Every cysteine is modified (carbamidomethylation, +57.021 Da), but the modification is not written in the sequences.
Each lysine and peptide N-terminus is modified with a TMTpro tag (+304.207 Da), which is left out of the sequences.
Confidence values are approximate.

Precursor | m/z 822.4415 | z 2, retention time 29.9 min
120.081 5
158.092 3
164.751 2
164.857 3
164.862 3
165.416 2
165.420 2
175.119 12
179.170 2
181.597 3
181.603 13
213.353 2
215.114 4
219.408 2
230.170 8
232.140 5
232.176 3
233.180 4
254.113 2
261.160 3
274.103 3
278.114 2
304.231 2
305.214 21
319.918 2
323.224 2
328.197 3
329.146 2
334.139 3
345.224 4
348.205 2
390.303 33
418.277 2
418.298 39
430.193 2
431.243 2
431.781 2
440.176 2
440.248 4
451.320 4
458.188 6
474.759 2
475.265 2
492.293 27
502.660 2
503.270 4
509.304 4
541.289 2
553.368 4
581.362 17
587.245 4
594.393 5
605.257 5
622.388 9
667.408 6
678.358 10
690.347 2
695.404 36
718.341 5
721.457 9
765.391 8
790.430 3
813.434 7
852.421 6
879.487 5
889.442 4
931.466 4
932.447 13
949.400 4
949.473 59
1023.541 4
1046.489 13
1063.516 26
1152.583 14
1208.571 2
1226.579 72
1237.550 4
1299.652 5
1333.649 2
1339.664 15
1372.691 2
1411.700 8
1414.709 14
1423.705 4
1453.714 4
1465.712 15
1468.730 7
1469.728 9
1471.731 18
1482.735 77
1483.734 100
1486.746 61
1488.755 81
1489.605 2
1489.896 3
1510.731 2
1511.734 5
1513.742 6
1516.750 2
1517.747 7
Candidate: IYNPSSGEFLGR
How sure: 99%
Modified residues: only the fixed ones; Chemical formula: C68[13C]7H115N17[15N]2O22; Precursor mass error: +2.7 ppm; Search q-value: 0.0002; Source protein: Sodium/potassium-transporting ATPase subunit beta-3 (Atp1b3, P97370); Protein positions: 20-31; Neutral mass: 1642.868 Da; Residues whose order the peaks leave open: none
Labelled peaks: y11 (1226.579); y9 (949.473); b1 (418.298); b3 (695.404); a1 (390.303); y4 (492.293); y10 (1063.516); whole tag (305.214); b2 (581.362); b8 (1152.583); y10-NH3 (1046.489); y9-NH3 (932.447); y1 (175.119); y6 (678.358); y7 (765.391); precursor-H2O^2 (813.434); PSSGE internal (458.188); a3 (667.408); y8 (852.421); PSSGEF internal (605.257); b9 (1299.652); immonium F (120.081); y2 (232.140); b5 (879.487); y3 (345.224); b7 (1023.541); a2 (553.368); y2-NH3 (215.114); y9-H2O (931.466); SGE internal (274.103); y3-NH3 (328.197); GEF internal (334.139); FL internal (261.160); y1-NH3 (158.092); y4-NH3 (475.265); YN internal (278.114); PSSG internal (329.146); y11-H2O (1208.571)

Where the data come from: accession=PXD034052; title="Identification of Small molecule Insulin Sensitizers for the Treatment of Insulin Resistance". Biological source: Mus musculus. Experimental condition: multiplex: pooled TMTpro-16plex channels of mixed experimental conditions. The digest was prepared with trypsin. Acquired on Orbitrap Eclipse with HCD.